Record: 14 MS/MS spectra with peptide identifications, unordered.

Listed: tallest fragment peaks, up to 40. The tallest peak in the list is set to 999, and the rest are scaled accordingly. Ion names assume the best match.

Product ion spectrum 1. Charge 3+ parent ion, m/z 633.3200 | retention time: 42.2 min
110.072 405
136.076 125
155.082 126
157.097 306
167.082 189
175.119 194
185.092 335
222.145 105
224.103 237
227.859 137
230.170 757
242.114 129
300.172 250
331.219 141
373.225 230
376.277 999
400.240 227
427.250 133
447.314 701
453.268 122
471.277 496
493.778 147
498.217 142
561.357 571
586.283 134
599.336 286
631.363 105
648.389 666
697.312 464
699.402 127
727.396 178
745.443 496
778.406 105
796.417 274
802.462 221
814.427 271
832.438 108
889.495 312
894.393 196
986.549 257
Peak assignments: y1 +K(tmt) 376.277, y2 +A 447.314, y3 +N 561.357, y4 +S 648.389, y5 +P 745.443, y5^2 373.225, y6 +G 802.462, y7 +S 889.495, y8 +P 986.549, y8^2 493.778, b1 +(tmt)-T 331.219, b2 +S(ph) 498.217, b4 +AQ 697.312, y4-NH3 631.363, b2-H3PO4 400.240, b3-H3PO4 471.277, b4-H3PO4 599.336, b5-H3PO4 727.396, b6-H3PO4 814.427, b6-H2O 894.393, internal GP 155.082, internal SP-CO 157.097, internal SP-H2O 167.082, internal SP 185.092, internal PSG-H2O 224.103, internal PSG 242.114, tag ion 230.170
First choice: (tmt)-TS(ph)AQQSPSGPSNAK(tmt)
Assignment confidence: secure, 98%
Modified residues: a TMT 6/10/11-plex tag on the N-terminus, phosphorylation on S2 and a TMT 6/10/11-plex tag on K14 | Elemental formula: C70[13C]8H131N20[15N]2O30P | Monoisotopic mass: 1896.9348 Da

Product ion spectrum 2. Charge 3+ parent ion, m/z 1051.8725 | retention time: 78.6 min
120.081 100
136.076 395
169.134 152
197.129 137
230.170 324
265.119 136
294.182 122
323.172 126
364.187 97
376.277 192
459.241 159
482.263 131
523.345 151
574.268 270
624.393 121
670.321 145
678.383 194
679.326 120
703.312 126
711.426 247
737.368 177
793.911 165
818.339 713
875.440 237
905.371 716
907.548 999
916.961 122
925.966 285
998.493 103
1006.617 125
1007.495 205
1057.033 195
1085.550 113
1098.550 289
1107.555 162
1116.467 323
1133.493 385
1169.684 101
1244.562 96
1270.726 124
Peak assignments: y1 +K(tmt) 376.277, y2 +F 523.345, y3 +T 624.393, y4 +S 711.426, y6 +PV 907.548, y7 +V 1006.617, y8 +Y 1169.684, y9 +T 1270.726, b9 1244.562, b10^2 +L 679.326, b10-H2O^2 670.321, internal TYV 364.187, immonium F 120.081, immonium Y 136.076, tag ion 230.170
First choice: NDDEDSPNK(tmt)LYTYVTYVPVSTFK(tmt)
Assignment confidence: probable, 90%
Modified residues: a TMT 6/10/11-plex tag on K9 and a TMT 6/10/11-plex tag on K23 | Elemental formula: C138[13C]8H219N29[15N]2O46 | Monoisotopic mass: 3152.5960 Da

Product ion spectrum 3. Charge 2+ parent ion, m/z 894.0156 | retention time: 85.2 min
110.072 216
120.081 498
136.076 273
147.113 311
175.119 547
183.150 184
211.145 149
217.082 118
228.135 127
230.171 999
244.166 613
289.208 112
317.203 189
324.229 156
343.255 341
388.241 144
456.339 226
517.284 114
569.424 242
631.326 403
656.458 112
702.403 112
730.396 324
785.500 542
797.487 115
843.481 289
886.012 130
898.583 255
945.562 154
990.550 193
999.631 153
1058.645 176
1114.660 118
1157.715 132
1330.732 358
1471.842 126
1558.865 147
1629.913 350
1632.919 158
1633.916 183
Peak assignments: y1 +R 175.119, y7 797.487, b1 +(tmt)-S 317.203, b2 +A 388.241, b3 +Q(deam) 517.284, b4 +N 631.326, b5 +V 730.396, b6 +I 843.481, b7 +F 990.550, a1 289.208, a5 702.403, internal PIL 324.229, immonium F 120.081, tag ion 230.171
First choice: (tmt)-SAQ(deam)NVIFPILVAER
Assignment confidence: probable, 95%
Modified residues: a TMT 6/10/11-plex tag on the N-terminus and deamidation on Q3 | Elemental formula: C79[13C]4H136N19[15N]O23 | Monoisotopic mass: 1786.0192 Da

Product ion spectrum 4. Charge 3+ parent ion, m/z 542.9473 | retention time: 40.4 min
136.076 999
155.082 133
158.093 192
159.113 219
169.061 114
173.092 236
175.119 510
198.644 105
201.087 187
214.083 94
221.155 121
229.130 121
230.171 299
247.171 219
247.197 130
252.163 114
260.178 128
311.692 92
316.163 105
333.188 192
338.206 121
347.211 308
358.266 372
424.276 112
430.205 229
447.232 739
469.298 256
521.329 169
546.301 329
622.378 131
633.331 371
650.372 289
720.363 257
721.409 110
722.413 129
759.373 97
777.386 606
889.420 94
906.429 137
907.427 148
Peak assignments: y1 +R 175.119, y3 +SA 333.188, y4 +N 447.232, y5 +V 546.301, y6 +S 633.331, y7 +S 720.363, y8 +G 777.386, y9 +E 906.429, b1 +(tmt)-K 358.266, b2 +Y 521.329, b3 +E 650.372, b4 +A 721.409, y1-NH3 158.093, y2-NH3 229.130, y3-NH3 316.163, y4-NH3 430.205, y8-H2O 759.373, b2-H2O^2 252.163, a3 622.378, internal EA-CO 173.092, internal EA 201.087, immonium Y 136.076, tag ion 230.171, y9+i 907.427
First choice: (tmt)-KYEAEGSSVNSAR
Assignment confidence: probable, 95%
Modified residues: a TMT 6/10/11-plex tag on the N-terminus | Elemental formula: C65[13C]4H112N19[15N]O25 | Monoisotopic mass: 1625.8212 Da

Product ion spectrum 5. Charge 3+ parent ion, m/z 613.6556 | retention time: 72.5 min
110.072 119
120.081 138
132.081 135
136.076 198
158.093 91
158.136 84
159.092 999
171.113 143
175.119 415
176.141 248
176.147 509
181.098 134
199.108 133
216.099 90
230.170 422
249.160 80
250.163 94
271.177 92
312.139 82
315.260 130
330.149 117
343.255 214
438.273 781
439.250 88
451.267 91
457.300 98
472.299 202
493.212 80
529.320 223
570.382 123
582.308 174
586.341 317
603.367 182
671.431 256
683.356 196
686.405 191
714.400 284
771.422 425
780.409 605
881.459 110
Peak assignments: y1 +R 175.119, y3 +YI 451.267, y4 +M 582.308, y5 +T 683.356, y6 +P 780.409, y7 +T 881.459, b1 +(tmt)-I 343.255, b2 +E 472.299, b3 +G 529.320, b4 +G 586.341, b5 +Q 714.400, b6 +G 771.422, y1-NH3 158.093, y2-NH3 271.177, a1 315.260, a5 686.405, internal TP-CO 171.113, internal TP-H2O 181.098, internal TP 199.108, internal PTM-H2O 312.139, internal PTM 330.149, internal PTMY 493.212, immonium Y 136.076, immonium W 159.092, tag ion 230.170
First choice: (tmt)-IEGGQGWTPTMYIR picked at isotope +1
Assignment confidence: secure, 99%
Modified residues: a TMT 6/10/11-plex tag on the N-terminus | Elemental formula: C80[13C]4H129N20[15N]O23S | Monoisotopic mass: 1836.9395 Da

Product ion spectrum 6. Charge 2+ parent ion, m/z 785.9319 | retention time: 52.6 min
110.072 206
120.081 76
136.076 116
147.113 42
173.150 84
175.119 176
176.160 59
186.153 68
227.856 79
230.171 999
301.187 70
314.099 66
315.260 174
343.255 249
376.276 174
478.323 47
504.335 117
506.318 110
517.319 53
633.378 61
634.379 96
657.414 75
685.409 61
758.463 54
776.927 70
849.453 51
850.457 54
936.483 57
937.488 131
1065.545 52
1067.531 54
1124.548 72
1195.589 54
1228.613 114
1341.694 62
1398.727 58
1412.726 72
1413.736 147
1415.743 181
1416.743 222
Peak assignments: y1 +K(tmt) 376.276, y3 +GA 504.335, y4 +E 633.378, y6 +SE 849.453, y7 +S 936.483, b1 +(tmt)-L 343.255, b2 +Y 506.318, b3 +Q 634.379, b6 +SSE 937.488, a1 315.260, a2 478.323, immonium Y 136.076, tag ion 230.171, y6+i 850.457
First choice: (tmt)-LYQSSEEGAK(tmt) picked at isotope +1
Assignment confidence: secure, 99%
Modified residues: a TMT 6/10/11-plex tag on the N-terminus and a TMT 6/10/11-plex tag on K10 | Elemental formula: C63[13C]8H114N14[15N]2O23 | Monoisotopic mass: 1568.8452 Da

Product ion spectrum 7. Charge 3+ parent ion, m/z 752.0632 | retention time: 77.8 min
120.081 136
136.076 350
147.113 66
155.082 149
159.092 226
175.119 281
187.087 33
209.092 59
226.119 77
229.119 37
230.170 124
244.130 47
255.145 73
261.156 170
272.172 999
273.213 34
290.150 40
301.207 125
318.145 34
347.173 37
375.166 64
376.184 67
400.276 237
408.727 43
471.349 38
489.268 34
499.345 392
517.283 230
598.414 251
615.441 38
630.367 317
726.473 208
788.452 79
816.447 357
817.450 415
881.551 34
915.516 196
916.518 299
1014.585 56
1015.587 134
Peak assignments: y1 +R 175.119, y2 +P 272.172, b1 +(tmt)-A 301.207, b2 +V 400.276, b3 +V 499.345, b4 +V 598.414, b5 +Q 726.473, y2-NH3 255.145, a1 273.213, a3 471.349, internal PG 155.082, internal QP 226.119, internal VE 229.119, internal PGY 318.145, internal PGYG 375.166, internal DFI 376.184, immonium F 120.081, immonium Y 136.076, tag ion 230.170
First choice: (tmt)-AVVVQPGYGVEYDFIDPR picked at isotope +1
Assignment confidence: probable, 85%
Modified residues: a TMT 6/10/11-plex tag on the N-terminus | Elemental formula: C102[13C]4H158N23[15N]O30 | Monoisotopic mass: 2252.1680 Da

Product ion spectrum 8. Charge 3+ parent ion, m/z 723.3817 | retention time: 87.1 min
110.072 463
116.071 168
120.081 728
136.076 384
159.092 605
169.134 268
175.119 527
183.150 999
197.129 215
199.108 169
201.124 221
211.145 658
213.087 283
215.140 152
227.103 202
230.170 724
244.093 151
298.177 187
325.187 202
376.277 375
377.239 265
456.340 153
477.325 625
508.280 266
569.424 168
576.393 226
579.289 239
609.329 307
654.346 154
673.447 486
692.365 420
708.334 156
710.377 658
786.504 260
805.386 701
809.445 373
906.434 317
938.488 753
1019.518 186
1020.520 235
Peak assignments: y1 +R 175.119, y4 +EFQ 579.289, y5 +E 708.334, y6 +P 805.386, y7 +T 906.434, y8 +L 1019.518, b1 +(tmt)-F 377.239, b2 +M 508.280, b3 +T 609.329, b4 +T 710.377, b5 +V 809.445, b6 +E 938.488, b4-H2O 692.365, internal PL-CO 183.150, internal LT-H2O 197.129, internal TP 199.108, internal TV 201.124, internal PL 211.145, internal LT 215.140, internal EP 227.103, immonium F 120.081, tag ion 230.170, y8+i 1020.520
First choice: (tmt)-FMTTVEPLLTPEEFQR picked at isotope +1
Assignment confidence: secure, 99%
Modified residues: a TMT 6/10/11-plex tag on the N-terminus | Elemental formula: C96[13C]4H156N21[15N]O29S | Monoisotopic mass: 2166.1234 Da

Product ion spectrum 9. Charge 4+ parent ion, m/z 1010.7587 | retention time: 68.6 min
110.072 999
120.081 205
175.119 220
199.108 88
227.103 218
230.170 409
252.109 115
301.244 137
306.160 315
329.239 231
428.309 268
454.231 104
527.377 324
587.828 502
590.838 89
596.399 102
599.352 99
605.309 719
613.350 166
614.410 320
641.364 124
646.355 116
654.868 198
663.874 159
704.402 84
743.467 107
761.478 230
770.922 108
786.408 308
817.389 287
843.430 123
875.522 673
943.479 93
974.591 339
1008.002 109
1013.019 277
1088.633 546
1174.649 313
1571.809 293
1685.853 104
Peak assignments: y1 +R 175.119, y2 +M 306.160, y5 +LGE 605.309, y7 +PD 817.389, y8 +K(tmt) 1174.649, y8^2 587.828, y12 1571.809, y12^2 786.408, y13 +N 1685.853, y13^2 843.430, y16^2 +PEI 1013.019, b1 +(tmt)-V 329.239, b2 +V 428.309, b3 +V 527.377, b4 +S 614.410, b5 +F 761.478, b6 +N 875.522, b7 +V 974.591, b8 +N 1088.633, b9^2 +H 613.350, b10^2 +T 663.874, b12^2 +VD 770.922, b15^2 +SEE 943.479, b16^2 +E 1008.002, b4-H2O 596.399, b5-H2O 743.467, b10-H2O^2 654.868, b11-H2O^2 704.402, a1 301.244, internal EP-CO 199.108, internal EP 227.103, internal NH 252.109, internal PEIN 454.231, immonium H 110.072, immonium F 120.081, tag ion 230.170
First choice: (tmt)-VVVSFNVNHTVDSEEEPEINPNADK(tmt)PDLGEMR picked at isotope +1
Assignment confidence: secure, 99%
Modified residues: a TMT 6/10/11-plex tag on the N-terminus and a TMT 6/10/11-plex tag on K25 | Elemental formula: C168[13C]8H278N44[15N]2O60S | Monoisotopic mass: 4038.0046 Da

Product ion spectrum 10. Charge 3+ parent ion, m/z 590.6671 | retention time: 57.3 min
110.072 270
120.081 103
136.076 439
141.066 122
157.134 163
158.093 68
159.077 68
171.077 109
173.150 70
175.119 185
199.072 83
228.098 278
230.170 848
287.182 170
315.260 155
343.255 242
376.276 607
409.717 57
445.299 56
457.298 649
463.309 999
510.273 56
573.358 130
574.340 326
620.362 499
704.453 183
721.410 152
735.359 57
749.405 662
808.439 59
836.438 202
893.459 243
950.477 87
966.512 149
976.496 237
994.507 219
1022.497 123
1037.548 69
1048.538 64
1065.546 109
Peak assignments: y1 +K(tmt) 376.276, y2 +S 463.309, y4 +IQ 704.453, b1 +(tmt)-I 343.255, b2 +N 457.298, b3 +Y 620.362, b4 +E 749.405, b5 +S 836.438, b6 +G 893.459, b7 +T 994.507, b8 +A 1065.546, y2-H2O 445.299, y3-H2O 573.358, y3-NH3 574.340, y3-H2O^2 287.182, b7-H2O 976.496, a1 315.260, a4 721.410, a5 808.439, a7 966.512, a8 1037.548, internal GT-H2O 141.066, internal GT 159.077, immonium Y 136.076, tag ion 230.170
First choice: (tmt)-INYESGTAIQSK(tmt) picked at isotope +1
Assignment confidence: secure, 99%
Modified residues: a TMT 6/10/11-plex tag on the N-terminus and a TMT 6/10/11-plex tag on K12 | Elemental formula: C72[13C]8H131N17[15N]2O25 | Monoisotopic mass: 1767.9773 Da

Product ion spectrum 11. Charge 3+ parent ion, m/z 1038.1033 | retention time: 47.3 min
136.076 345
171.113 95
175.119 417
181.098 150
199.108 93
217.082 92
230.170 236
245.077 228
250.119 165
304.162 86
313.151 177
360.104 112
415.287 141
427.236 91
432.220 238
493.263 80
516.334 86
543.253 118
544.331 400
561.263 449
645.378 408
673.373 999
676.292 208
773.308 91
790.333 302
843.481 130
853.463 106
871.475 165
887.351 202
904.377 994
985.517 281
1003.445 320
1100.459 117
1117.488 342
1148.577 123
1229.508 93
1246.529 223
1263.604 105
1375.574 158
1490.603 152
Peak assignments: y1 +R 175.119, y2 +E 304.162, y3 +Q 432.220, y4 +E 561.263, y5 +D 676.292, y6 +N 790.333, y7 +N 904.377, y8 +V 1003.445, y9 +N 1117.488, y10 +E 1246.529, y11 +E 1375.574, y12 +D 1490.603, b2 +K(tmt)G 415.287, b3 +E 544.331, b4 +E 673.373, b6 +PT 871.475, b7 +N 985.517, b7^2 493.263, b8 +Y 1148.577, b9 +D 1263.604, y4-H2O 543.253, y6-NH3 773.308, y7-NH3 887.351, y9-NH3 1100.459, y10-NH3 1229.508, b6-H2O 853.463, b6-H2O^2 427.236, a3 516.334, a4 645.378, a6 843.481, internal PT-CO 171.113, internal PT-H2O 181.098, internal PT 199.108, internal DE-CO 217.082, internal DE 245.077, internal PTN 313.151, internal DDE 360.104, immonium Y 136.076, tag ion 230.170
First choice: K(tmt)GEEPTNYDDDEDEENVNNDEQER
Assignment confidence: secure, 98%
Modified residues: a TMT 6/10/11-plex tag on K1 | Elemental formula: C121[13C]4H187N34[15N]O58 | Monoisotopic mass: 3111.2864 Da

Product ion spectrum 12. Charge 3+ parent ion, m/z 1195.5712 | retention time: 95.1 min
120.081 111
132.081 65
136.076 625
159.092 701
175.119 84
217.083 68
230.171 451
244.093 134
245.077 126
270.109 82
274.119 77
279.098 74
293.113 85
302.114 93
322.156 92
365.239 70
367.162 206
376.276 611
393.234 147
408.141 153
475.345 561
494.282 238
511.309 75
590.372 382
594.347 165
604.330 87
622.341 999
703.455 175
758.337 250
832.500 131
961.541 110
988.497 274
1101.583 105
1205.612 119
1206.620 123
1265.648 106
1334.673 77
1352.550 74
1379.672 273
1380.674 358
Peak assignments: y1 +K(tmt) 376.276, y2 +V 475.345, y3 +D 590.372, y4 +I 703.455, y5 +E 832.500, y6 +E 961.541, y8 +DE 1205.612, b1 +(tmt)-Y 393.234, b2 +T 494.282, b3 +Q 622.341, b7 988.497, b8 +L 1101.583, b10 +YD 1379.672, b3-H2O 604.330, a1 365.239, a3 594.347, internal ED-CO 217.083, internal QD 244.093, internal ED 245.077, internal PGD 270.109, internal DW-CO 274.119, internal YD 279.098, internal YE 293.113, internal DW 302.114, internal PPGD 367.162, internal YED 408.141, immonium Y 136.076, immonium W 159.092, tag ion 230.171, y8+i 1206.620, b10+i 1380.674
First choice: (tmt)-YTQPPGDLYDWYEDYLQDEEEIDVK(tmt) picked at isotope +3
Assignment confidence: secure, 98%
Modified residues: a TMT 6/10/11-plex tag on the N-terminus and a TMT 6/10/11-plex tag on K25 | Elemental formula: C158[13C]8H235N31[15N]2O55 | Monoisotopic mass: 3580.6815 Da

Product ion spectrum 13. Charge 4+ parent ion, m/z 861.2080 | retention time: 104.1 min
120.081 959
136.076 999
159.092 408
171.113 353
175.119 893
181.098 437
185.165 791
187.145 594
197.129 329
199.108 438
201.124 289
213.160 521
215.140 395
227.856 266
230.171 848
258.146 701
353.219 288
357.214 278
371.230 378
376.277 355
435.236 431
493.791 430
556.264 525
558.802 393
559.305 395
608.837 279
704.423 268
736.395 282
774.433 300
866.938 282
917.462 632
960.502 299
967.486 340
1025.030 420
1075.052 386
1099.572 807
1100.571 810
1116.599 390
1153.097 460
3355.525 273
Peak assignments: y1 +R 175.119, y3 +PY 435.236, y5 +LR 704.423, y8 +PWE 1116.599, y8^2 558.802, y11^2 +QQV 736.395, y15^2 967.486, b2 +VL 213.160, b4 +TG 371.230, y8-NH3 1099.572, b4-H2O 353.219, a2 185.165, internal TGV 258.146, internal PTLED 556.264, immonium Y 136.076, immonium W 159.092, y8^2+i 559.305, y8-NH3+i 1100.571
First choice: VLTGVPTLEDLGVTLTTMEQQVPWELRPYR
Assignment confidence: probable, 90%
Modified residues: none | Elemental formula: C155H249N39O47S | Monoisotopic mass: 3440.8014 Da

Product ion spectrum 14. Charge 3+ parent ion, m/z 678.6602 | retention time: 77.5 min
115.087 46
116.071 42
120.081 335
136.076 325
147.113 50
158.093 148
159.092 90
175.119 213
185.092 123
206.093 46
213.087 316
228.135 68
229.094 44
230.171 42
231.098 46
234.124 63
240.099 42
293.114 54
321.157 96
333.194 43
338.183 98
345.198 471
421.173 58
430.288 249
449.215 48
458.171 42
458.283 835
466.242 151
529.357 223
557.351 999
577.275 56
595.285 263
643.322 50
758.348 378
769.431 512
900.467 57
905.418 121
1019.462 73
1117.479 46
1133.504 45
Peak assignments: y1 +R 175.119, y2 +Y 338.183, y3 +Q 466.242, y4 +E 595.285, y5 +Y 758.348, y6 +F 905.418, y7 +N 1019.462, y8 +N 1133.504, b1 +(tmt)-D 345.198, b2 +L 458.283, b3 +V 557.351, b5 +PD 769.431, b6 +M 900.467, y1-NH3 158.093, y2-NH3 321.157, y3-NH3 449.215, y4-H2O 577.275, a2 430.288, a3 529.357, internal PD-CO 185.092, internal PD 213.087, internal NN 229.094, internal YE 293.114, internal YEQ 421.173, internal PDMN 458.171, immonium F 120.081, immonium Y 136.076, tag ion 230.171
First choice: (tmt)-DLVPDMNNFYEQYR picked at isotope +1
Assignment confidence: secure, 99%
Modified residues: a TMT 6/10/11-plex tag on the N-terminus | Elemental formula: C88[13C]4H134N21[15N]O28S | Monoisotopic mass: 2031.9563 Da

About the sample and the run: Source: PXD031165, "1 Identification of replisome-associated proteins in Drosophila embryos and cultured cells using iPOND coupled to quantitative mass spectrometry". Species of origin: Drosophila melanogaster. Recorded for this sample: extract: iPOND streptavidin pull-down of EdU-labelled nascent chromatin; multiplexed conditions: EdU pulse and thymidine chase replicates. The protein sample was treated with trypsin for digestion. MS/MS fragmentation: HCD.